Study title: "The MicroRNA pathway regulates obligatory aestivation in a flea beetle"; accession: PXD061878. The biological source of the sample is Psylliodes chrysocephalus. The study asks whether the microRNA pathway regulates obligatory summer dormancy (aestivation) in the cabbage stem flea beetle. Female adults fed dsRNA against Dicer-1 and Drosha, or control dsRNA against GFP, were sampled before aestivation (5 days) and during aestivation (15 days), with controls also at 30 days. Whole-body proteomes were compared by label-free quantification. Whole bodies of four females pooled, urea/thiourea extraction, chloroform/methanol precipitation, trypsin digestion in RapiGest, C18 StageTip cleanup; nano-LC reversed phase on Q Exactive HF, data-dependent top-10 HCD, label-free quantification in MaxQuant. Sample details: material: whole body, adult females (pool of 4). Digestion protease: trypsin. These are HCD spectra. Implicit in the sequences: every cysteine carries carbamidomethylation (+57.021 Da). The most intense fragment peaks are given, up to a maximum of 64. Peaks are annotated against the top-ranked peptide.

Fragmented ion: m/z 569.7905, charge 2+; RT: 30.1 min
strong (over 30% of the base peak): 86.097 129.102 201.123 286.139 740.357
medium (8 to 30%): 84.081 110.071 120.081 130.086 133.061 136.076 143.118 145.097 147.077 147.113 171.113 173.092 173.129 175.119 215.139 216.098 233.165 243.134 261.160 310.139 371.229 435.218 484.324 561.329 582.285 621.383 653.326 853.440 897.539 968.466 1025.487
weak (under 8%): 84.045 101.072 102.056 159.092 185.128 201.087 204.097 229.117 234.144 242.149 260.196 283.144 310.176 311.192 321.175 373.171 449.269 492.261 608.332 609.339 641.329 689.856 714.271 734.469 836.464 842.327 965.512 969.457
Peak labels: 147.113 y1; 234.144 y2; 321.175 y3; 435.218 y4; 582.285 y5; 653.326 y6; 740.357 y7; 853.440 y8; 968.466 y9; 1025.487 y10; 171.113 b2; 286.139 b3; 129.102 y1-H2O; 130.086 y1-NH3; 143.118 a2; 173.129 int IS-CO; 201.123 int IS; 229.117 int DI; 373.171 int GDIS; 84.081 imm. K-NH3; 86.097 imm. L/I; 120.081 imm. F
Top candidate: LGDISAFNSSK, 99%
Modifications: none; Chemical formula: C49H79N13O18; Calculated mass: 1137.5666 Da; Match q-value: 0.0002; From protein: Ubiquitin-like domain-containing protein (PSYICH_LOCUS4373, A0A9P0CIX8); Residues: 14-24; Residues the ladder does not order: none